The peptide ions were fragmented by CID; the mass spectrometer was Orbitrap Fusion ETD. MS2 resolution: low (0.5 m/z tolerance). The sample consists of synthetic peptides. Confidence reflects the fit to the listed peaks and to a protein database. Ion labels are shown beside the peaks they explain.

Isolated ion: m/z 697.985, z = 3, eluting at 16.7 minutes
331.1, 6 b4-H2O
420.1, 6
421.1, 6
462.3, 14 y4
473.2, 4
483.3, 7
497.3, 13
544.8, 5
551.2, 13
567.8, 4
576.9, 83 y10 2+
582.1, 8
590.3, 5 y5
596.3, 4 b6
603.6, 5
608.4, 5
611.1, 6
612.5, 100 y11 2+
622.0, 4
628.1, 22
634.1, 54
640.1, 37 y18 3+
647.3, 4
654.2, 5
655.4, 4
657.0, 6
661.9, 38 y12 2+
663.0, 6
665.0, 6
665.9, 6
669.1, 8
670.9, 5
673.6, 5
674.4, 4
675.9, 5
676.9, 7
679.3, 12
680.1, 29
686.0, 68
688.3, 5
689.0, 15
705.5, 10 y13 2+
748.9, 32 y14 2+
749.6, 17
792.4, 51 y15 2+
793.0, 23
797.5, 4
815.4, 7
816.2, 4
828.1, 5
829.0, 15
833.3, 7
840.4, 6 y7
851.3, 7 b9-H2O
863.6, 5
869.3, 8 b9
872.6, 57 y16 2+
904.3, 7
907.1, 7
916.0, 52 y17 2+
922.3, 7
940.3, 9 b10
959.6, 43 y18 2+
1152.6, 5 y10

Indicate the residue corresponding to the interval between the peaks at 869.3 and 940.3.
The gap is 71.0, which matches alanine (A), residue mass 71.0.

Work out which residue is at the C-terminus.
K, lysine.

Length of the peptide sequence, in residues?
It has 20 residues.

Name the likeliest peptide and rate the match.
1) SSSSC[Carbamidomethyl]SSSVAPSQHLQPM[Oxidation]AK | 0.99

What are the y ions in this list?
y4, y5, y7, y10, y11, y12, y13, y14, y15, y16, y17 and y18.

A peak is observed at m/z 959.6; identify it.
At m/z 959.6: y18 2+, corresponding to the last 18 residues (SSCSSSVAPSQHLQPMAK), charge 2+.

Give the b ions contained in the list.
b6, b9 and b10.

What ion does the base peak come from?
m/z 612.5 is due to y11 2+, that is, the last 11 residues (APSQHLQPMAK), charge 2+.